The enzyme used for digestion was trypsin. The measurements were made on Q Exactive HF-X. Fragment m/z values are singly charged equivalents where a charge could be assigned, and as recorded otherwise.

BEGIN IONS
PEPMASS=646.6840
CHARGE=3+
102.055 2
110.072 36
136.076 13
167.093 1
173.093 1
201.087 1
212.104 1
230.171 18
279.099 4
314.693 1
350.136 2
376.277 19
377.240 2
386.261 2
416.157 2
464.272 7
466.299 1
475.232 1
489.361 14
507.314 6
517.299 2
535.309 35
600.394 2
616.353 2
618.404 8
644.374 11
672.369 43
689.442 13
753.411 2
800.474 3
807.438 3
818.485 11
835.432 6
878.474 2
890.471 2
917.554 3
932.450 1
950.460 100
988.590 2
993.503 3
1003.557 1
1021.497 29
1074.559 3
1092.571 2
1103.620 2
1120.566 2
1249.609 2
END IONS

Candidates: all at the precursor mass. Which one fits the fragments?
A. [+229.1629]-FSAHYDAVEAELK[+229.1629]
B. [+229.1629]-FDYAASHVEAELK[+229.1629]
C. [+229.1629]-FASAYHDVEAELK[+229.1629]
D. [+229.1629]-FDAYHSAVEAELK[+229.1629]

Choice A ([+229.1629]-FSAHYDAVEAELK[+229.1629]).

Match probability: 99%
Labelled peaks: {"102.055": "imm(E)", "110.072": "imm(H)", "136.076": "imm(Y)", "173.093": "internal EA-CO", "201.087": "internal EA", "230.171": "tag ion", "279.099": "internal YD", "350.136": "internal YDA", "376.277": "y1+", "377.240": "b1+", "416.157": "internal HYD", "464.272": "b2+", "489.361": "y2+", "507.314": "a3+", "517.299": "b3-H2O+", "535.309": "b3+", "600.394": "y3-H2O+", "618.404": "y3+", "644.374": "a4+", "672.369": "b4+", "689.442": "y4+", "800.474": "y5-H2O+", "807.438": "a5+", "818.485": "y5+", "835.432": "b5+", "917.554": "y6+", "932.450": "b6-H2O+", "950.460": "b6+", "988.590": "y7+", "993.503": "a7+", "1021.497": "b7+", "1092.571": "a8+", "1103.620": "y8+", "1120.566": "b8+", "1249.609": "b9+"}